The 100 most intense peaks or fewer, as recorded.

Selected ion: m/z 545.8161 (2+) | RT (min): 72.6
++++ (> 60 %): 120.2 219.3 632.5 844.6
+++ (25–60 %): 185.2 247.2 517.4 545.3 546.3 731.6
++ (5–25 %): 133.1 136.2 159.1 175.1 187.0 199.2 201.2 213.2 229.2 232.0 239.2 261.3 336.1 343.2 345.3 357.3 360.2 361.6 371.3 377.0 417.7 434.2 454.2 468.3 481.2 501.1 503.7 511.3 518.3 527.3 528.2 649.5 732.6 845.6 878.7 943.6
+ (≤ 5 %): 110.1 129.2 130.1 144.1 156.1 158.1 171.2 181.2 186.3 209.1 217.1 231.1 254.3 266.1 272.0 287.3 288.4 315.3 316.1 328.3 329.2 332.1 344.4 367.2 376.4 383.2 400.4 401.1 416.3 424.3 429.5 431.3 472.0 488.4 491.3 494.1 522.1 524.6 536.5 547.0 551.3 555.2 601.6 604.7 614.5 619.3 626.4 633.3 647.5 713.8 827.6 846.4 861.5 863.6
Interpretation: FVLVDTAGIR [99%]
Modified residues: none | Chemical formula: C50H83N13O14 | Theoretical neutral mass: 1089.6182 Da | Mass error: -0.5 ppm | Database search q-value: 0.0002 | Precursor neutral mass: 1089.618 Da | Order not shown by the fragments: none
Fragment annotation: 175.1 is y1 | 288.4 is y2 | 345.3 is y3 | 416.3 is y4 | 517.4 is y5 | 632.5 is y6 | 731.6 is y7 | 844.6 is y8 | 943.6 is y9 | 247.2 is b2 | 360.2 is b3 | 229.2 is b2-H2O | 219.3 is a2 | 431.3 is a4 | 518.3 is y5 iso1 | 633.3 is y6 iso1 | 732.6 is y7 iso1 | 845.6 is y8 iso1

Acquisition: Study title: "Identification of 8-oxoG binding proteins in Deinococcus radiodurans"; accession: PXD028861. Sample organism: Deinococcus radiodurans R1 = ATCC 13939 = DSM 20539. Lysates were pulled down with biotinylated 8-oxoG or unmodified 24-mer RNA on streptavidin beads and eluted with high salt. The eluate was run briefly into SDS-PAGE and digested with trypsin in-gel. LC-MS/MS on Orbitrap, with Sequest HT spectral counting. Sample details: strain: R1 (ATCC 13939); material: whole-cell lysate; genotype: wild type; treatment: 8-oxoG-modified RNA bait; medium: TGY; time: harvested at OD600 0.8; extract: RNA affinity pull-down eluate. Proteins were proteolysed with trypsin. Fragmentation by HCD. Low-resolution MS/MS; allow 0.5 m/z on fragment masses.